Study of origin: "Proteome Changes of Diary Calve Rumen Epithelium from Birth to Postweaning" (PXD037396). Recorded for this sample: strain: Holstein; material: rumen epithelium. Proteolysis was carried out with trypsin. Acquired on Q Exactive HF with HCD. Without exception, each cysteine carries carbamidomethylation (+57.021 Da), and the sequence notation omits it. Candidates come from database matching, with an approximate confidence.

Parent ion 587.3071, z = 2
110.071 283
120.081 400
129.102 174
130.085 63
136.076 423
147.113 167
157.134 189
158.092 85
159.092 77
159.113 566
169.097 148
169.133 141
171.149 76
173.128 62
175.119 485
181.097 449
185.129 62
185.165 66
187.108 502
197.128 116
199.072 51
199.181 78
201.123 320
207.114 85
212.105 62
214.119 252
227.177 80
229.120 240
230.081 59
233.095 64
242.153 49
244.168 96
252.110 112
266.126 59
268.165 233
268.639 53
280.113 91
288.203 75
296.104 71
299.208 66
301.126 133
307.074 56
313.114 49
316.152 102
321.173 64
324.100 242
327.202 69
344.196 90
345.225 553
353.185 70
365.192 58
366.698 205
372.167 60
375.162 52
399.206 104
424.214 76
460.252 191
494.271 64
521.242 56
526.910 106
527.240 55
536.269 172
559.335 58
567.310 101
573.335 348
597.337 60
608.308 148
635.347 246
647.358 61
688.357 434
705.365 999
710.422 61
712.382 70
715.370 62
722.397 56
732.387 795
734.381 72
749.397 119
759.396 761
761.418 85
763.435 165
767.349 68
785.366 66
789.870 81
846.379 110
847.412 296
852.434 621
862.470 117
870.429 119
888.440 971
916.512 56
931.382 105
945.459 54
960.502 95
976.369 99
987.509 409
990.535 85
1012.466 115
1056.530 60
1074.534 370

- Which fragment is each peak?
  175.119 y1 +R | 288.203 y2 +L | 345.225 y3 +G | 460.252 y4 +N(deam) | 573.335 y5 +I | 688.357 y6 +D | 759.396 y7 +A | 888.440 y8 +E | 987.509 y9 +V | 1074.534 y10 +S | 187.108 b2 +VS | 158.092 y1-NH3 | 870.429 y8-H2O | 1056.530 y10-H2O | 169.097 b2-H2O | 268.165 b3-H2O | 159.113 a2 | 316.152 internal-SVE

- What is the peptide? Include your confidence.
  VSVEADIN(deam)GLR
Est. probability: 99%